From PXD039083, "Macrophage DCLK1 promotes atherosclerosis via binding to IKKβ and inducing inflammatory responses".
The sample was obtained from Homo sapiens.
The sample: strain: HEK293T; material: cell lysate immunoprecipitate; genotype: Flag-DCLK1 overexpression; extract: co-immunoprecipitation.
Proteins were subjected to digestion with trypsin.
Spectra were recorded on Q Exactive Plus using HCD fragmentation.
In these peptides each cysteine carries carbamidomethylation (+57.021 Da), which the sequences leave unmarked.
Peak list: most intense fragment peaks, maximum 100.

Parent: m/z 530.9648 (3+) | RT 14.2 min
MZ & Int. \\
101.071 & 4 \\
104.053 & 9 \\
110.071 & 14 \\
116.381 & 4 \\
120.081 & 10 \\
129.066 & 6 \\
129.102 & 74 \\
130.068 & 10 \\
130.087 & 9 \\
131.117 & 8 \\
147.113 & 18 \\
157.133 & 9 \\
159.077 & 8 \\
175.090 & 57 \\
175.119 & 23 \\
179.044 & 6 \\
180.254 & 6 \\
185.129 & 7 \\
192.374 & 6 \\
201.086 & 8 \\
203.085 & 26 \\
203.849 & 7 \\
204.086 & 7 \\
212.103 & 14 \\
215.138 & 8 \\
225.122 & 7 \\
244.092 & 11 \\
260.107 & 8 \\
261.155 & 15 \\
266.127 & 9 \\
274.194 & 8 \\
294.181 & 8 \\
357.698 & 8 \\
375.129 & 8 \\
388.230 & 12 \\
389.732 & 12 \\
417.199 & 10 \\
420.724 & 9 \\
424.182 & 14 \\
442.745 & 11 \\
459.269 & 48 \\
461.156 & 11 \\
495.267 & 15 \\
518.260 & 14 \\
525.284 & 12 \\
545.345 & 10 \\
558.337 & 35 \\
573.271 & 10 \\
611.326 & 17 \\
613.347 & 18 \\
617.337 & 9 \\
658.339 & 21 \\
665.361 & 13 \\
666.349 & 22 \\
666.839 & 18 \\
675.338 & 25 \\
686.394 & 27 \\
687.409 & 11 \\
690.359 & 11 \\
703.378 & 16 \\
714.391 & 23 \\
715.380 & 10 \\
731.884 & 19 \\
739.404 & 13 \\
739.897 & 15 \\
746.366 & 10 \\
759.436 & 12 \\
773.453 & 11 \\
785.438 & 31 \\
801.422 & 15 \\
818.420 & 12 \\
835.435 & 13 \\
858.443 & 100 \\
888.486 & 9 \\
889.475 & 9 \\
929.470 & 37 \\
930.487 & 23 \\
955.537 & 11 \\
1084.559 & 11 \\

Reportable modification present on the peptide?
No modifications to list.

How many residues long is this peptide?
Number of residues: 13.

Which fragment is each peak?
y1 +K at 147.11; y4 +FYR at 613.35; y5 +T at 714.39; y5++ at 357.70; y6 +A at 785.44; y8 +GL at 955.54; y9 +E at 1084.56; y10++ +H at 611.33; y11++ +Q at 675.34; y12++ +K at 739.40; y1-H2O at 129.10; y1-NH3 at 130.09; y11-H2O++ at 666.35; y11-NH3++ at 666.84; precursor-NH3+++ at 525.28; immonium Q at 101.07; immonium H at 110.07; immonium F at 120.08

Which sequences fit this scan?
  IKQHEGLATFYRK: high

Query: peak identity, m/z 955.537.
For m/z 955.537, the assignment is y8: the last 8 residues (GLATFYRK), charge 1+.

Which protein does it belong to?
2',5'-phosphodiesterase 12 (PDE12, Q6L8Q7), residues 376 to 388.

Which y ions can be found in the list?
y1, y4, y5, y6, y8, y9, y10, y11 and y12.